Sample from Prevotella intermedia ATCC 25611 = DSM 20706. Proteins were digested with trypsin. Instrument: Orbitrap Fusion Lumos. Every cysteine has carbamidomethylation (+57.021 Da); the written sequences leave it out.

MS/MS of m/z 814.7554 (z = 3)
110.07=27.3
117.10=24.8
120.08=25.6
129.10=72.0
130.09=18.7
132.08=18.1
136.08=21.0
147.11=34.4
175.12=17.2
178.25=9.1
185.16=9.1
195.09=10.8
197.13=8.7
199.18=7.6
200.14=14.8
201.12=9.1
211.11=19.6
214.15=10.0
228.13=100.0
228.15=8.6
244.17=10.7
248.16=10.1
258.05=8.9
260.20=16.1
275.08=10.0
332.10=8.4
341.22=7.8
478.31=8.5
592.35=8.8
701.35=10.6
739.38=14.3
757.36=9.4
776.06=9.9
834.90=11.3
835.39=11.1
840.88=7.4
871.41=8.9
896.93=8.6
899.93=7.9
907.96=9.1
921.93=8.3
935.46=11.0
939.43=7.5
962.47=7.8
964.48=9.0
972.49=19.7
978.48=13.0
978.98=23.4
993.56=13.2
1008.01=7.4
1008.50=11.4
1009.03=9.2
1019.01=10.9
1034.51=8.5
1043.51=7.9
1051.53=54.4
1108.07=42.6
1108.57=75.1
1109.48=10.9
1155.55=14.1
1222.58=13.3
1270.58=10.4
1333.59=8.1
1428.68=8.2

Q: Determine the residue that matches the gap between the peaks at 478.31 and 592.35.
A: Difference 114.04, in line with asparagine (N) (residue mass 114.04).

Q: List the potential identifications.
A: {"VQISAGHDREQLDKCINAFIK": "99%"}

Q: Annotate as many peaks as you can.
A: y1 at 147.11 | y2 at 260.20 | y4 at 478.31 | y5 at 592.35 | y8 at 993.56 | y16(2+) at 972.49 | y17(2+) at 1008.01 | y18(2+) at 1051.53 | y18(3+) at 701.35 | y19(2+) at 1108.07 | b2 at 228.13 | b3 at 341.22 | y1-H2O at 129.10 | y1-NH3 at 130.09 | y15-NH3(2+) at 935.46 | b2-NH3 at 211.11 | a2 at 200.14 | GH internal at 195.09 | IS internal at 201.12 | imm H at 110.07 | imm F at 120.08 | y17(2+) isotope at 1008.50 | y19(2+) isotope at 1108.57